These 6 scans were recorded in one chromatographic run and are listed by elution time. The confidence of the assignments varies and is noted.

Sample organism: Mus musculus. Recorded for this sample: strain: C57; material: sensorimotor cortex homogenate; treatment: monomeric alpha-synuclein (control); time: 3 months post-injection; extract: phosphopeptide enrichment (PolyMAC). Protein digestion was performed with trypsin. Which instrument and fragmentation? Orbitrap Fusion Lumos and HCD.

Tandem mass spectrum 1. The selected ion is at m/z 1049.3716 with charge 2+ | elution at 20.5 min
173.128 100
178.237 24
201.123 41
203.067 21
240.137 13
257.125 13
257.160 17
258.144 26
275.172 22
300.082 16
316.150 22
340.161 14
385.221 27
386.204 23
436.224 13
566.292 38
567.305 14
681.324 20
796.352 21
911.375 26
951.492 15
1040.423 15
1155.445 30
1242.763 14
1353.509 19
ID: SLDSDES[+79.9663]EDEDDDYQQK (probable); or SLDS[+79.9663]DESEDEDDDYQQK (unlikely)
PTMs: phosphorylation on S7; Theoretical neutral mass: 2096.7219 Da; Explained intensity: 80%; From protein: 28 kDa heat- and acid-stable phosphoprotein (Pdap1, Q3UHX2); Precursor neutral mass: 2096.729 Da; Order not shown by the fragments: S1-L2, S4-E8, Y14-Q15, Q16-K17
Fragment assignments (first sequence): y2 +QK (275.172) | y4 +YQ (566.292) | y5 +D (681.324) | y6 +D (796.352) | y7 +D (911.375) | y8 +E (1040.423) | y9 +D (1155.445) | b2 +SL (201.123) | b3 +D (316.150) | y2-H2O (257.160) | y2-NH3 (258.144) | y3-H2O (385.221) | y3-NH3 (386.204) | y11-H3PO4 (1353.509) | a2 (173.128) | internal DS (203.067) | internal QQ (257.125)

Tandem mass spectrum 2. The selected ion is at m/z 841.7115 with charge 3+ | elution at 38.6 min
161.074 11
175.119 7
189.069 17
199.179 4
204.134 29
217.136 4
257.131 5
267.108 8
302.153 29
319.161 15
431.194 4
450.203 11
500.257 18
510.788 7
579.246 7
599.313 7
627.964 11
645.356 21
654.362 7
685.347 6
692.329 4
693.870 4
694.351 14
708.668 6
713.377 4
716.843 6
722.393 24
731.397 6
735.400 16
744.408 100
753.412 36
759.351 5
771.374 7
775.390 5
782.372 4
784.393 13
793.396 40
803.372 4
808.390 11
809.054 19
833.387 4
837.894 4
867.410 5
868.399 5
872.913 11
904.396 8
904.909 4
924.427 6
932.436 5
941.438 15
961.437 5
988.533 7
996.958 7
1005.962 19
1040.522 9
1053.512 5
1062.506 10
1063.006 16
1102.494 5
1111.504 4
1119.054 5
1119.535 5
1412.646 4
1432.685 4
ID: GMIIEHEGDRPASKT[+79.9663]EIEMDGK (likely); or GMIIEHEGDRPAS[+79.9663]KTEIEMDGK (unlikely)
Precursor neutral mass: 2522.113 Da
Fragment assignments (first sequence): y2 +GK (204.134) | y3 +D (319.161) | y4 +M (450.203) | y5 +E (579.246) | y6 +I (692.329) | y19++ (1111.504) | b2 +GM (189.069) | b3 +I (302.153) | b8 (867.410) | y7-H2O (803.372) | y10-H3PO4 (1119.535) | y15-H3PO4++ (808.390) | y16-H3PO4++ (872.913) | y17-H3PO4++ (941.438) | y18-H3PO4++ (1005.962) | y19-H3PO4++ (1062.506) | y19-H2O++ (1102.494) | y20-H3PO4++ (1119.054) | a2 (161.074) | precursor-H3PO4+++ (809.054) | y19-H3PO4++ isotope (1063.006)

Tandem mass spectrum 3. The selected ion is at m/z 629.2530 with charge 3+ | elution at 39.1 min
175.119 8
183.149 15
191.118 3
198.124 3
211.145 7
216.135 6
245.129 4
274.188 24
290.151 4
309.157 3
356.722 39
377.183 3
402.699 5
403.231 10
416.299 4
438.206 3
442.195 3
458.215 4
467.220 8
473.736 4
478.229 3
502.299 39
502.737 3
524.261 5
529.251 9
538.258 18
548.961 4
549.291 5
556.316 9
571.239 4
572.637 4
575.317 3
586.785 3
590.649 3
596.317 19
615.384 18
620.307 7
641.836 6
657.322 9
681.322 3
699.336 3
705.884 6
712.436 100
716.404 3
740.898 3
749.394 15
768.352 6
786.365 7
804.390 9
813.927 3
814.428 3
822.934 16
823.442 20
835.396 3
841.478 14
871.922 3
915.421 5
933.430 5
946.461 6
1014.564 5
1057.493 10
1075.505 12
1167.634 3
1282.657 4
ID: FSKSGSSSAY[+79.9663]T[+79.9663]GYVER (likely); or FSKSGSSSAYT[+79.9663]GY[+79.9663]VER (unlikely); or FSKSGSSSAY[+79.9663]TGY[+79.9663]VER (unlikely)
From protein: Microsomal triglyceride transfer protein large subunit (Mttp, O08601); Precursor neutral mass: 1884.737 Da
Fragment assignments (first sequence): y1 +R (175.119) | y3 +VE (403.231) | b7 (681.322) | b8 +S (768.352) | b5-H2O++ (245.129)

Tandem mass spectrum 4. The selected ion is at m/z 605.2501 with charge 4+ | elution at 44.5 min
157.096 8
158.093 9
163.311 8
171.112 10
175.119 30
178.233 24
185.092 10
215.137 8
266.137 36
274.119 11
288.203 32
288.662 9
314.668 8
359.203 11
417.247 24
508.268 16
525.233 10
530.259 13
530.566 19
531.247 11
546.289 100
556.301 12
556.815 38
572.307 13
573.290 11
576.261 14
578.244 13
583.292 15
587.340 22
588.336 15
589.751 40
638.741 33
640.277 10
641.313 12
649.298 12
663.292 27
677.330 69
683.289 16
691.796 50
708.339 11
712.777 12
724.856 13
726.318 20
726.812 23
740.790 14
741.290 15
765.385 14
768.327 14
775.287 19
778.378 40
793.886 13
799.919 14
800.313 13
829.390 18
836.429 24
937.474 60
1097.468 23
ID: NQRNES[+79.9663]SHGGEFGC[+57.0215]TMEELR (possible); or NQRNESS[+79.9663]HGGEFGC[+57.0215]TMEELR (possible)
From protein: Plasma membrane calcium-transporting ATPase 2 (Atp2b2, Q9R0K7); Precursor neutral mass: 2416.971 Da
Fragment assignments (first sequence): y1 +R (175.119) | y2 +L (288.203) | y3 +E (417.247) | y4 +E (546.289) | y5 +M (677.330) | y6 +T (778.378) | b11++ (638.741) | b13++ +FG (740.790) | y1-NH3 (158.093) | b10-H3PO4++ (525.233) | b11-H3PO4++ (589.751) | b12-H3PO4++ (663.292) | b13-H3PO4++ (691.796) | b13++ isotope (741.290)

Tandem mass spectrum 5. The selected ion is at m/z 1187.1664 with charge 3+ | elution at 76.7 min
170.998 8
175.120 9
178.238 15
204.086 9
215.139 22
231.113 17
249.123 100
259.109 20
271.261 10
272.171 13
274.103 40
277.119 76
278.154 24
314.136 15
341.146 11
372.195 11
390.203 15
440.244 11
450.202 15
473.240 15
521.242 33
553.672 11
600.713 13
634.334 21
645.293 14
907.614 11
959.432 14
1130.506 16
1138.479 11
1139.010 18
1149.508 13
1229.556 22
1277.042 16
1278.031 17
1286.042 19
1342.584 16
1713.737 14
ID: EFITGDVEPTDAESAWHS[+79.9663]ENEEEDKLAGDMK (possible); or EFITGDVEPT[+79.9663]DAESAWHSENEEEDKLAGDMK (unlikely); or EFITGDVEPTDAES[+79.9663]AWHSENEEEDKLAGDMK (unlikely)
From protein: Nucleosome assembly protein 1-like 4 (Nap1l4, Q78ZA7); Precursor neutral mass: 3558.477 Da
Fragment assignments (first sequence): y2 +MK (278.154) | y4 +GD (450.202) | y5 +A (521.242) | b2 +EF (277.119) | b3 +I (390.203) | y15-H3PO4 (1713.737) | y23-H3PO4++ (1286.042) | b2-H2O (259.109) | b3-H2O (372.195) | b4-H2O (473.240) | b6-H2O (645.293) | a2 (249.123) | internal IT (215.139) | internal TGD (274.103) | internal PTD (314.136)

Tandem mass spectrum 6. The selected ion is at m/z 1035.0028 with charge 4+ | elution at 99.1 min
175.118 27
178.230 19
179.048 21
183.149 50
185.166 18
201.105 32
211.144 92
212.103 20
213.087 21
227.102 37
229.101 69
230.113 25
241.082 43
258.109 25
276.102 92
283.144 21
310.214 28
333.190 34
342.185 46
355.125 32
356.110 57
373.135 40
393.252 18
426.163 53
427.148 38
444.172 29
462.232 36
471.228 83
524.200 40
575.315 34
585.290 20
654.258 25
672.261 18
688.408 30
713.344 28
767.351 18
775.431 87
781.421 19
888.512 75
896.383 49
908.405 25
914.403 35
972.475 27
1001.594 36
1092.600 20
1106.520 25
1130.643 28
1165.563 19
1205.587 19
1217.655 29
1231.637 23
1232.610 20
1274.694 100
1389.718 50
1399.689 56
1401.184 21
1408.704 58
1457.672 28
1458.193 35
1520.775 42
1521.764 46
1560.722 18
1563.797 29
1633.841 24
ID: QEDAPMIEPLVPEETKQS[+79.9663]SGEKLMDGSEILSLLESAR (possible); or QEDAPMIEPLVPEETKQSS[+79.9663]GEKLMDGSEILSLLESAR (possible); or QEDAPMIEPLVPEET[+79.9663]KQSSGEKLMDGSEILSLLESAR (unlikely)
From protein: Band 4.1-like protein 3 (Epb41l3, Q9WV92); Precursor neutral mass: 4135.982 Da
Fragment assignments (first sequence): y1 +R (175.118) | y3 +SA (333.190) | y4 +E (462.232) | y5 +L (575.315) | y6 +L (688.408) | y7 +S (775.431) | y8 +L (888.512) | y9 +I (1001.594) | y10 +E (1130.643) | y11 +S (1217.655) | y12 +G (1274.694) | y13 +D (1389.718) | y14 +M (1520.775) | y15 +L (1633.841) | y21++ (1165.563) | y26++ (1457.672) | y28++ +LV (1563.797) | b2 +QE (258.109) | b3 +D (373.135) | b4 +A (444.172) | b6 +PM (672.261) | b8 +IE (914.403) | y26-H3PO4++ (1408.704) | b2-NH3 (241.082) | b3-H2O (355.125) | b3-NH3 (356.110) | b4-H2O (426.163) | b4-NH3 (427.148) | b5-NH3 (524.200) | b6-H2O (654.258) | b7-H2O (767.351) | b8-H2O (896.383) | b10-H2O (1106.520) | b11-H2O (1205.587) | b14-H2O (1560.722) | a2 (230.113) | internal PL-CO (183.149) | internal PM-CO (201.105) | internal PL (211.144) | internal EP (227.102) | internal PM (229.101) | internal PLV (310.214) | internal PMI (342.185) | internal PMIE (471.228) | internal PEETK (585.290) | internal PEETKQ (713.344)